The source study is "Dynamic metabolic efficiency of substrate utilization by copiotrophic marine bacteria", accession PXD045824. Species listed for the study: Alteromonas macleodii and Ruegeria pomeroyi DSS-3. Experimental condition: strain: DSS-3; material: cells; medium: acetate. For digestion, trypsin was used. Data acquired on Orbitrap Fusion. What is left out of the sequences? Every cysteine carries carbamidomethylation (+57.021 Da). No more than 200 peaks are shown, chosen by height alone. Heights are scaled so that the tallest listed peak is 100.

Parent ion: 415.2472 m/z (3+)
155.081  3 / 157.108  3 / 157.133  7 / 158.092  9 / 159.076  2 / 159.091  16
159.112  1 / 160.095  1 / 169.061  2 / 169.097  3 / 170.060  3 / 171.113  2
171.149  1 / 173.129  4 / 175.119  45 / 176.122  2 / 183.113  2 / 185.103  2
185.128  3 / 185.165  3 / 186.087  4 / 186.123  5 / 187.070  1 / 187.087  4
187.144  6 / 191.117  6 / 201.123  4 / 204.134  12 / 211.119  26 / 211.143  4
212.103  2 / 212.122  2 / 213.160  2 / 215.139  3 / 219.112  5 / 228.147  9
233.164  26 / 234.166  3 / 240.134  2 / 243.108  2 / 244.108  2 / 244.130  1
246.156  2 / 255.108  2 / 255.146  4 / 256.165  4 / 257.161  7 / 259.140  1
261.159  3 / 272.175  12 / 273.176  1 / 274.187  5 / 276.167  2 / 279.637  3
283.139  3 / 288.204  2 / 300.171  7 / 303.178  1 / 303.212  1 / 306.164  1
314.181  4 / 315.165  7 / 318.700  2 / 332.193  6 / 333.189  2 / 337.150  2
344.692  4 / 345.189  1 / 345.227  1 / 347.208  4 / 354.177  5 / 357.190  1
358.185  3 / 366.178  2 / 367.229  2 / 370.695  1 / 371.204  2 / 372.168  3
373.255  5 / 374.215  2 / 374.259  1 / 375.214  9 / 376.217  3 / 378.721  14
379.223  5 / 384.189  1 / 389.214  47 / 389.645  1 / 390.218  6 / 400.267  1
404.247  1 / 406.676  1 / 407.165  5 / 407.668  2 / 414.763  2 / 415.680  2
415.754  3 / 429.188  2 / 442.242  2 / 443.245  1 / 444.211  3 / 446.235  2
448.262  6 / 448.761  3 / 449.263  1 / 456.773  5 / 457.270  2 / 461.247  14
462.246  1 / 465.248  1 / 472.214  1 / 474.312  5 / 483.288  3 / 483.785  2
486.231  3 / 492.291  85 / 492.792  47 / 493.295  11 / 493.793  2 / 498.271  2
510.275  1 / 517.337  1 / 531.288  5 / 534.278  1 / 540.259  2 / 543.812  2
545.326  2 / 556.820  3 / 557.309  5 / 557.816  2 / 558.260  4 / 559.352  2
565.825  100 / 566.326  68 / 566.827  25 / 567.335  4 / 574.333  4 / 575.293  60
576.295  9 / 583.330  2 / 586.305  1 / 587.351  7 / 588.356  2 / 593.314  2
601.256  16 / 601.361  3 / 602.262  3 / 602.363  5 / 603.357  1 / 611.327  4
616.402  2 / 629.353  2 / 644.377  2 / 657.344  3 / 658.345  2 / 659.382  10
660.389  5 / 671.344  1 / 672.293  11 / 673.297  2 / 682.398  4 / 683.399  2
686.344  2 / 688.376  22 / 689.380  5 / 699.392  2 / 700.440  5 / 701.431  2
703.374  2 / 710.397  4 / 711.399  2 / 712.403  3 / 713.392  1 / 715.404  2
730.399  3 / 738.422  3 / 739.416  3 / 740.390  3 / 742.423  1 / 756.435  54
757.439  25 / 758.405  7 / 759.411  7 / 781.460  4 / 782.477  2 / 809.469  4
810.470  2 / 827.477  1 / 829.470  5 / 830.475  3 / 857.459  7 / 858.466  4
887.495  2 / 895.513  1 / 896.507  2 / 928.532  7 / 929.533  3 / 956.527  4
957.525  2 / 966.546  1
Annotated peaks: y1 +R (175.119), y2 +V (274.187), y3 +V (373.255), y6 +GAT (602.363), y7 +G (659.382), y8 +P (756.435), y8(2+) (378.721), y9(2+) +R (456.773), y10(2+) +A (492.291), y11(2+) +F (565.825), b2 +LF (261.159), b3 +A (332.193), b7 (699.392), y1-18 (157.108), y1-17 (158.092), y2-17 (257.161), y8-18 (738.422), y8-17 (739.416), y9-17 (895.513), y9-17(2+) (448.262), y10-17 (966.546), y10-18(2+) (483.288), y11-18(2+) (556.820), y11-17(2+) (557.309), a2 (233.164), int. PG (155.081), int. TV-28 (173.129), int. TV-18 (183.113), int. GGA (186.087), int. FA-28 (191.117), int. TV (201.123), int. PGG (212.103), int. FA (219.112), int. AR (228.147), int. PGGA (283.139), int. FAR (375.214), int. PGGAT (384.189), y1 isotope (176.122), a2 isotope (234.166), y3 isotope (374.259), int. FAR isotope (376.217), y8(2+) isotope (379.223), y9-17(2+) isotope (448.761), y9-17(2+) 2nd isotope (449.263), y9(2+) isotope (457.270), y10-18(2+) isotope (483.785), y10(2+) isotope (492.792), y10(2+) 2nd isotope (493.295), y10(2+) 3rd isotope (493.793), y11(2+) isotope (566.326), y11(2+) 2nd isotope (566.827), y7 isotope (660.389), y8 isotope (757.439)
Best hit: LFARPGGATVVR (confidence 99%)
Modified residues: none; Error: +0.1 ppm; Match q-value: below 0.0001; From protein: Signal recognition particle receptor FtsY (ftsY, Q5LTS4); Organism: Ruegeria pomeroyi; Order not shown by the fragments: A8-T9
Probably co-isolated: AALWGQGK/2 at m/z 415.73, with y2 (204.134), b3 (256.165), y4 (389.214), b4 (442.242), y5 (575.293), y6 (688.376), y7 (759.411)